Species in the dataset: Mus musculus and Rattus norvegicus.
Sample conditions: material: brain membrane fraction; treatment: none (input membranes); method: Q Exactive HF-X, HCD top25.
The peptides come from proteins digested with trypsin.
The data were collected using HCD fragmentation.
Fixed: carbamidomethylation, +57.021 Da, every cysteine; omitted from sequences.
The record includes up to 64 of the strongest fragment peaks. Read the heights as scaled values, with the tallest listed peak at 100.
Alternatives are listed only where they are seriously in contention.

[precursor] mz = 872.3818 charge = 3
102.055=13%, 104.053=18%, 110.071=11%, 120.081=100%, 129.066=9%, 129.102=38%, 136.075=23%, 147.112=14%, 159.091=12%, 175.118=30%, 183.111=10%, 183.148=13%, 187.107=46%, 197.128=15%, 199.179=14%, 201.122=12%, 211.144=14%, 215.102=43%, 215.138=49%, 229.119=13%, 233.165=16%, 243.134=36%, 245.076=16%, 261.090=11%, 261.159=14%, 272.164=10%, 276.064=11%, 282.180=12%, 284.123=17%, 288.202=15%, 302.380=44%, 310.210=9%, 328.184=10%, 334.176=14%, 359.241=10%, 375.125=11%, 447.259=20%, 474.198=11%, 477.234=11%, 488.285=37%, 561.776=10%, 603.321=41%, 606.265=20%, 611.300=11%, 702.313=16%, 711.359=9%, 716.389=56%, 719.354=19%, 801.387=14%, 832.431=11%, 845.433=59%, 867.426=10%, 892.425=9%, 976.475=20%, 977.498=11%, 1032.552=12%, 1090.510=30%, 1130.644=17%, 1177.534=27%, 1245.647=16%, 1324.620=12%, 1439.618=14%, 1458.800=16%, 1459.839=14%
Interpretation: DVLDCVVDEMDFSNMELDEALR
Reliability: 99%
Theoretical neutral mass: 2614.1237 Da
Precursor mass error: -0.1 ppm
Share of listed intensity explained: 59%
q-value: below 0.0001
Residues the ladder does not order: D1-V2, D4-V6, D8-M10
Fragment assignments:
| m/z | ion |
|---|---|
| 175.118 | y_1 |
| 288.202 | y_2 |
| 359.241 | y_3 |
| 488.285 | y_4 |
| 603.321 | y_5 |
| 716.389 | y_6 |
| 845.433 | y_7 |
| 976.475 | y_8 |
| 1090.510 | y_9 |
| 1177.534 | y_10 |
| 1324.620 | y_11 |
| 1439.618 | y_12 |
| 215.102 | b_2 |
| 328.184 | b_3 |
| 702.313 | b_6 |
| 801.387 | b_7 |
| 187.107 | a_2 |
| 201.122 | internal-LD-CO |
| 215.138 | internal-EL-CO |
| 229.119 | internal-LD |
| 243.134 | internal-EL |
| 245.076 | internal-DE |
| 261.090 | internal-EM |
| 276.064 | internal-DC |
| 474.198 | internal-DCVV |
| 102.055 | immonium E |
| 104.053 | immonium M |
| 120.081 | immonium F |